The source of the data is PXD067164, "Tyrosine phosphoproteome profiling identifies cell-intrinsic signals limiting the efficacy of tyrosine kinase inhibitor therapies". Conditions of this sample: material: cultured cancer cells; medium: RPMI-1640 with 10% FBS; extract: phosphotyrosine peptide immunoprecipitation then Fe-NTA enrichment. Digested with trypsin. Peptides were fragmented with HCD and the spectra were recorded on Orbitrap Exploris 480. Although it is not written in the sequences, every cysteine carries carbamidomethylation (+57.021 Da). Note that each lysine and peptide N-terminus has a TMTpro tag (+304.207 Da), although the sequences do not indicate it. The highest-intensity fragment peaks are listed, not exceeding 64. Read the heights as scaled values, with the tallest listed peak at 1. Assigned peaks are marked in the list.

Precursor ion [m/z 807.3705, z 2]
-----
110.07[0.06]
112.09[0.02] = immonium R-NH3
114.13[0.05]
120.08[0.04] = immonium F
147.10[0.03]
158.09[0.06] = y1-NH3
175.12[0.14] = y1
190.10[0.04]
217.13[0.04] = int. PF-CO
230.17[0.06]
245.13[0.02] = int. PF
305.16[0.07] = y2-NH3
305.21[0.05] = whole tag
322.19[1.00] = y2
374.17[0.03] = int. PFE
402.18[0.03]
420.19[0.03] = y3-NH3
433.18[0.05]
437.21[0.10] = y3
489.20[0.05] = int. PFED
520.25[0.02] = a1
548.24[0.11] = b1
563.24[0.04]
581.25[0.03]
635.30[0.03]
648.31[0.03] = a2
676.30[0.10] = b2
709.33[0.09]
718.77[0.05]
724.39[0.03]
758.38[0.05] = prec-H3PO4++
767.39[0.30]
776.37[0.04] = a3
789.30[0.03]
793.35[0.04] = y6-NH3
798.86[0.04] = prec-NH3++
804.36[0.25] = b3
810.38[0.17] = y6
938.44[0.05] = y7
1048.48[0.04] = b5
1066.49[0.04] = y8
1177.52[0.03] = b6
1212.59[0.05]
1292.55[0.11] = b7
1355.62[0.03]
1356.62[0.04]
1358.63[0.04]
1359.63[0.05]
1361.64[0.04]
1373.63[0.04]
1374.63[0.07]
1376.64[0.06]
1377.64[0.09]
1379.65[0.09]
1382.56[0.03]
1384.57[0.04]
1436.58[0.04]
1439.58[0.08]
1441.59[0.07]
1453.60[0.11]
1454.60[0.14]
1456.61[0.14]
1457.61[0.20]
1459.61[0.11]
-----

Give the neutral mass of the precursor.
1612.726 Da = 2 × (m/z − 1.00728).

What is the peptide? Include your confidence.
Y[Phospho]QQPFEDFR
Reliability: 0.99

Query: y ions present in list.
y1, y2, y3, y6, y7 and y8.

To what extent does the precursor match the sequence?
The calculated value is m/z 807.3697, and the resulting error is +1.0 ppm.